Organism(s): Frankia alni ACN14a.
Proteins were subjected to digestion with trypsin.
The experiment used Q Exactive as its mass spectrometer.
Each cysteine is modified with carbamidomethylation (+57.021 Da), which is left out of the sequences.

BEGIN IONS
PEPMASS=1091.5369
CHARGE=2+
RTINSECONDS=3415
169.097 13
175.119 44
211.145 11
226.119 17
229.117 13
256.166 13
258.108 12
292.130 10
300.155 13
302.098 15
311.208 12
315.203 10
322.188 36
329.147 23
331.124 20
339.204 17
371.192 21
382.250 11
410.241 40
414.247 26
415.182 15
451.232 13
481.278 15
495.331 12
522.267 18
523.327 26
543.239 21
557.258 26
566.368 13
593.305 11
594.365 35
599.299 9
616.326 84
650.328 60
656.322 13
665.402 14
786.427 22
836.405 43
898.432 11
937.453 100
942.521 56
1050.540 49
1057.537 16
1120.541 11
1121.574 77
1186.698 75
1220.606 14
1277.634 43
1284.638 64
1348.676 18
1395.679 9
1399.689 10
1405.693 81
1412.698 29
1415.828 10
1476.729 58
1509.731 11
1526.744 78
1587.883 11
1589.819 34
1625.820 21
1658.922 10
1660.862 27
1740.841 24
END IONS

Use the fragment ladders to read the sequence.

The precursor ion at m/z 1091.5369 carries charge 2+, so its neutral mass is 2181.059 Da.

Start at 19.018 (water plus a proton) and follow the y series from the C-terminus:
y1 175.119: +156.101 = R
y2 322.188: +147.069 = F
y3 451.232: +129.044 = E
y4 522.267: +71.035 = A
y5 593.305: +71.038 = A
y6 650.328: +57.023 = G
y7 836.405: +186.077 = W
y8 937.453: +101.048 = T
y9 1050.540: +113.087 = L/I
y10 1121.574: +71.034 = A
y11 1284.638: +163.064 = Y
y12 1412.698: +128.060 = Q
y13 1526.744: +114.046 = N
y14 1625.820: +99.076 = V
y15 1740.841: +115.021 = D
Delta (MH+ - last y): 441.23 = an open gap

b ladder, starting at 1.007 for a proton, read from the N-terminus:
b ion 256.166: +255.159 = possibly R + V
b ion 371.192: +115.026 = D
b ion 557.258: +186.066 = possibly W, or A + D, or E + G
b ion 656.322: +99.064 = V
b ion 898.432: +242.110 = possibly E + L/I, or N + Q

From b 371.192, y 1740.841 and the neutral mass: 71.04 = A

Result: (255.159 Da)DADVNQYALTWGAAEFR, incomplete where a mass is shown. L = Leu or Ile.

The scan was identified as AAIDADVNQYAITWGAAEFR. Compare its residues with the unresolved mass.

AAI weighs 255.158, for the gap of 255.159.
Total: 2181.049 Da calculated, 2181.059 Da from the precursor.

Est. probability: 0.99
Annotation:
175.119,y1
322.188,y2
451.232,y3
522.267,y4
593.305,y5
650.328,y6
836.405,y7
937.453,y8
1050.540,y9
1121.574,y10
1284.638,y11
1412.698,y12
1526.744,y13
1625.820,y14
1740.841,y15
256.166,b3
371.192,b4
557.258,b6
656.322,b7
898.432,b9
1395.679,y12-17
229.117,ID internal
292.130,QY internal
300.155,AID internal
302.098,DAD internal
329.147,DVN internal
415.182,IDAD internal